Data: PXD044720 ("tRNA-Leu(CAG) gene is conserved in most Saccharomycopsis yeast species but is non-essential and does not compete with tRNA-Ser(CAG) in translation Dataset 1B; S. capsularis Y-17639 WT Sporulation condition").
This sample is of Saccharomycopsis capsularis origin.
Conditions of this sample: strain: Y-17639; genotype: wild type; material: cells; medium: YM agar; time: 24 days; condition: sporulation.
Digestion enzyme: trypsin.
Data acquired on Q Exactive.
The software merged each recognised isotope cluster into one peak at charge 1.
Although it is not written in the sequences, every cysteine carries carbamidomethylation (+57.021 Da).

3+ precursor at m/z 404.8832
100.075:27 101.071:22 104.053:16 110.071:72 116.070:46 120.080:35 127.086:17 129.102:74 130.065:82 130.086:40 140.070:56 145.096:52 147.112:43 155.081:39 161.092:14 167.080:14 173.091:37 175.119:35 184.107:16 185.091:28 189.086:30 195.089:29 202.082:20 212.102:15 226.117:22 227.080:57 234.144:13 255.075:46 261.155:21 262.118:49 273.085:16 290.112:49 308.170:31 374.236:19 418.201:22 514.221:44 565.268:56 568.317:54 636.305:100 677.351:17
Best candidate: QTTSNIGHLNK
Chance of being right: 99%
Formula: C50H85N17O18 | Theoretical neutral mass: 1211.6258 Da | Protein: Proteasome regulatory particle lid subunit (DASC09_020860, A0AAV5QJB0) | Measured neutral mass: 1211.628 Da
Fragment matches: 147.11 is y1, 261.16 is y2, 374.24 is y3, 568.32 is y5, 129.10 is y1-H2O, 130.09 is y1-NH3, 212.10 is b2-H2O, 514.22 is b5-H2O, 101.07 is a1, 308.17 is internal IGH, 110.07 is H immonium